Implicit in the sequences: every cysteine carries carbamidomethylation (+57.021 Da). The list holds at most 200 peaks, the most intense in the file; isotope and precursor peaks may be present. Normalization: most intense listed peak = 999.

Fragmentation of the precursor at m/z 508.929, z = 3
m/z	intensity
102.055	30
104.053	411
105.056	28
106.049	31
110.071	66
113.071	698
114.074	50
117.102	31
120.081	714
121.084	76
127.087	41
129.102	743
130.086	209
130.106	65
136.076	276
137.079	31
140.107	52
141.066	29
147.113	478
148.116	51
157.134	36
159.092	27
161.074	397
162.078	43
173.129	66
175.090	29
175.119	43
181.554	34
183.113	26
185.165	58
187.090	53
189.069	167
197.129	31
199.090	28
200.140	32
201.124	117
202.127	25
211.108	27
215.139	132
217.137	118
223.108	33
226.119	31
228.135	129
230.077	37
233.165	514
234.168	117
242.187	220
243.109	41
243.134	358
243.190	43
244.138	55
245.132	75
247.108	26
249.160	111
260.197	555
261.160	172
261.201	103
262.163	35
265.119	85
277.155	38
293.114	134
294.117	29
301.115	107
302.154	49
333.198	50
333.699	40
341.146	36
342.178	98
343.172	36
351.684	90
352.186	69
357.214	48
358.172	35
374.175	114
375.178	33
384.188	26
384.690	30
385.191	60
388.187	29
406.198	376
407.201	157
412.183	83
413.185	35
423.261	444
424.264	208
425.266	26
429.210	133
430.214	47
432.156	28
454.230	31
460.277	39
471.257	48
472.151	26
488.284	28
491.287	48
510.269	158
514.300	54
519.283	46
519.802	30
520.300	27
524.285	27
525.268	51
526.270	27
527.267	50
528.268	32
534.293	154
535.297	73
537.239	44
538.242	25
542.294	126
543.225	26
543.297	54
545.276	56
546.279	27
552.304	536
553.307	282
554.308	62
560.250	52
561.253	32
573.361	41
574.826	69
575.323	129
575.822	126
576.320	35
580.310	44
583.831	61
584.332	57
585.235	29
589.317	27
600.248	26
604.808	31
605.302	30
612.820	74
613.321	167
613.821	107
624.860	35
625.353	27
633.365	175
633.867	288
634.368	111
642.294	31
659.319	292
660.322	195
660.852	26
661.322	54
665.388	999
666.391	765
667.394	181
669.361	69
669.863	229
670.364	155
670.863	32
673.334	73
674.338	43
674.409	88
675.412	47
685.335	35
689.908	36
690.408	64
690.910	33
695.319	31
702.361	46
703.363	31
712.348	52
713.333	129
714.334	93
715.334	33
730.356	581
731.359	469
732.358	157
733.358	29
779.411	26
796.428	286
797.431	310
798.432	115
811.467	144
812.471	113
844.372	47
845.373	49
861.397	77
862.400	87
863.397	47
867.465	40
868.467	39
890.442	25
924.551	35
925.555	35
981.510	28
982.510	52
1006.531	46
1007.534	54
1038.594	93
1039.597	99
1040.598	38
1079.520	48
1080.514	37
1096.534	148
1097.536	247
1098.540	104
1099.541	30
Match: MLK(prop)DNAMLEYLK (0.90)
Molecular formula: C68H113N15O20S2; Matched intensity: 39%; Bonds covered: 10 of 11; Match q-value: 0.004; From protein: Ezrin (EZR, P15311); Residues: 182-193; Organism: Homo sapiens; Precursor neutral mass: 1523.765 Da; Stretches of unproven order: M1-L2
Peak identities:
- y(5), 665.388
- y(5) isotope, 666.391
- y(1)-H2O, 129.102
- y(2), 260.197
- y(4), 552.304
- y(1), 147.113
- y(3), 423.261
- immonium M, 104.053
- int LEY, 406.198
- y(6), 796.428
- y(4) isotope, 553.307
- immonium Y, 136.076
- y(2)-H2O, 242.187
- y(1)-NH3, 130.086
- y(3) isotope, 424.264
- y(5) 2nd isotope, 667.394
- int LEY isotope, 407.201
- y(4)-H2O, 534.293
- y(9), 1096.534
- a(2), 217.137
- int MLE, 374.175
- int DNA, 301.115
- y(2) isotope, 261.201
- b(2), 245.132
- y(4)-H2O isotope, 535.297
- y(1)-H2O isotope, 130.106
- y(4) 2nd isotope, 554.308
- y(1) isotope, 148.116
- y(5)(2+), 333.198
- int NAML, 430.214
- int LEYL, 519.283
- int MLEY, 537.239
- y(2)-H2O isotope, 243.190
- y(5)(2+) isotope, 333.699
- y(7), 867.465
- y(7) isotope, 868.467
- int MLE isotope, 375.178
- immonium Y isotope, 137.079
- immonium E, 102.055
- int LEY-H2O, 388.187
- int DNAM, 432.156
- immonium M isotope, 105.056
- y(8), 981.510
- y(3) 2nd isotope, 425.266
- int MLEY isotope, 538.242

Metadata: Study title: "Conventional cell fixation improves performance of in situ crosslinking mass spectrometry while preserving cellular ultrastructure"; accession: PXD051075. Species in the dataset: Escherichia coli and Homo sapiens. Protease used: trypsin. Fragmentation by HCD; spectra measured on Orbitrap Eclipse.